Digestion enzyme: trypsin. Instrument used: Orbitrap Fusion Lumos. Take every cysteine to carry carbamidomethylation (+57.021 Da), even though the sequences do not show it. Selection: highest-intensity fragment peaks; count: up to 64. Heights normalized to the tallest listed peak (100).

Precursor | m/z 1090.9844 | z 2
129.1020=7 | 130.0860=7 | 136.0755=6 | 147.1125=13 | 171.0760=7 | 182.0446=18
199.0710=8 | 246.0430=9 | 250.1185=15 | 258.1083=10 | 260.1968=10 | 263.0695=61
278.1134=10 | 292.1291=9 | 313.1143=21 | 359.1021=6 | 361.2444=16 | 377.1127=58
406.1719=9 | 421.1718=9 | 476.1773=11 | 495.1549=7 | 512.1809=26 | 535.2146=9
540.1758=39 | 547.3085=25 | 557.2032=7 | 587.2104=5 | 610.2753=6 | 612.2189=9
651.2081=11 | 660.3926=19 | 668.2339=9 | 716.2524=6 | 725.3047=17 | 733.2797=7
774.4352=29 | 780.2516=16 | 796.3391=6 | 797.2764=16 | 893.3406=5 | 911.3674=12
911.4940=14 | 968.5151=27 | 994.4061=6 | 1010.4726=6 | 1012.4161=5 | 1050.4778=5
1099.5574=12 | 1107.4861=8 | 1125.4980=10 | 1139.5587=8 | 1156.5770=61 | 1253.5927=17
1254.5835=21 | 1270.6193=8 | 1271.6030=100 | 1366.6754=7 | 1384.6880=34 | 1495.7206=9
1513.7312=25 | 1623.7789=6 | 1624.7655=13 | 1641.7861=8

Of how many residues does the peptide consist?
It contains 19 residues.

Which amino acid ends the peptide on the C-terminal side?
Lysine, written K.

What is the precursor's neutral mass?
2179.954 Da; that is (m/z − 1.00728) times 2.

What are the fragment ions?
147.1125 y1 +K | 260.1968 y2 +L | 361.2444 y3 +T | 547.3085 y5 +GE | 660.3926 y6 +L | 774.4352 y7 +N | 911.4940 y8 +H | 968.5151 y9 +G | 1099.5574 y10 +M | 1156.5770 y11 +G | 1271.6030 y12 +N[+0.9840] | 1384.6880 y13 +I | 1513.7312 y14 +E | 1641.7861 y15 +Q | 263.0695 b2 +DM[+15.9949] | 377.1127 b3 +N | 540.1758 b4 +Y | 668.2339 b5 +Q | 797.2764 b6 +E | 129.1020 y1-H2O | 130.0860 y1-NH3 | 1139.5587 y11-NH3 | 1253.5927 y12-H2O | 1254.5835 y12-NH3 | 1366.6754 y13-H2O | 1495.7206 y14-H2O | 1623.7789 y15-H2O | 1624.7655 y15-NH3 | 199.0710 b2-CH4SO | 313.1143 b3-CH4SO | 359.1021 b3-H2O | 476.1773 b4-CH4SO | 651.2081 b5-NH3 | 733.2797 b6-CH4SO | 780.2516 b6-NH3 | 893.3406 b7-NH3 | 512.1809 a4 | 250.1185 NY-CO internal | 258.1083 QE internal | 278.1134 NY internal | 292.1291 YQ internal | 406.1719 NYQ internal | 421.1718 YQE internal | 535.2146 NYQE internal | 136.0755 imm Y

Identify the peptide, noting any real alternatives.
#1 DM[+15.9949]NYQEIN[+0.9840]GMGHNLGETLK: 0.98

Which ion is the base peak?
Ion: y12. m/z: 1271.6030. Corresponds to the last 12 residues (NGMGHNLGETLK), charge 1+.